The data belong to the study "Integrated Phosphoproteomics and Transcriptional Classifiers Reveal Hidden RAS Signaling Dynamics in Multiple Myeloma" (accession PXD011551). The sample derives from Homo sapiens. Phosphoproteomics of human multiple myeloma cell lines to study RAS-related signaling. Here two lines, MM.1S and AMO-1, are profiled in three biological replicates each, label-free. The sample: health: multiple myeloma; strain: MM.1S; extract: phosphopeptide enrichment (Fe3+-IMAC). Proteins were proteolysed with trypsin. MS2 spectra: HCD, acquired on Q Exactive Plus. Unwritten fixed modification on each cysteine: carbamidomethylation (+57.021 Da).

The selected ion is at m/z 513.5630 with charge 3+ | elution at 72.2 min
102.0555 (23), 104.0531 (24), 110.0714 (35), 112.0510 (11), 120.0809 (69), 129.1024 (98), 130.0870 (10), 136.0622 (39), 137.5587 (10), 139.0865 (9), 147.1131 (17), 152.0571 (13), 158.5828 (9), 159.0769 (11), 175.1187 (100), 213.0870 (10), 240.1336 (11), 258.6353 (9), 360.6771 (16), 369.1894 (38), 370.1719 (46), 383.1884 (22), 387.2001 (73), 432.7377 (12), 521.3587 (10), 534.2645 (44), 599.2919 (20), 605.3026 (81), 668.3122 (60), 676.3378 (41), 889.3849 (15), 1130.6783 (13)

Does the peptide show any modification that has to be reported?
Yes, this peptide carries phosphorylation on S6.

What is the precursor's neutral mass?
The expression (m/z − 1.00728) × 3 evaluates to 1537.667 Da.

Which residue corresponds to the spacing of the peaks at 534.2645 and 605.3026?
Subtraction gives 71.0381, which matches the residue mass of alanine (A) (71.0371).

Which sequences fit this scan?
AQRENS(ph)PAAFPDR
Assignment confidence: 99%
Other contenders: nothing close

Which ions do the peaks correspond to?
102.0555 -> imm. E; 120.0809 -> imm. F; 175.1187 -> y1; 213.0870 -> PD internal; 240.1336 -> PAA internal; 258.6353 -> y4-H2O^2+; 369.1894 -> y3-H2O; 370.1719 -> y3-NH3; 383.1884 -> b7-H3PO4^2+; 387.2001 -> y3; 534.2645 -> y4; 599.2919 -> b5; 605.3026 -> y5; 668.3122 -> b6-H3PO4; 676.3378 -> y6

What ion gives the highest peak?
m/z: 175.1187 | Ion: y1 | Description: the last residue (R), charge 1+

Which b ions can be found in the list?
b5.

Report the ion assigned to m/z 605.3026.
m/z 605.3026 is identified as y5, representing the last 5 residues (AFPDR), charge 1+.

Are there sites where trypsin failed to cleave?
The peptide has 1, after R3.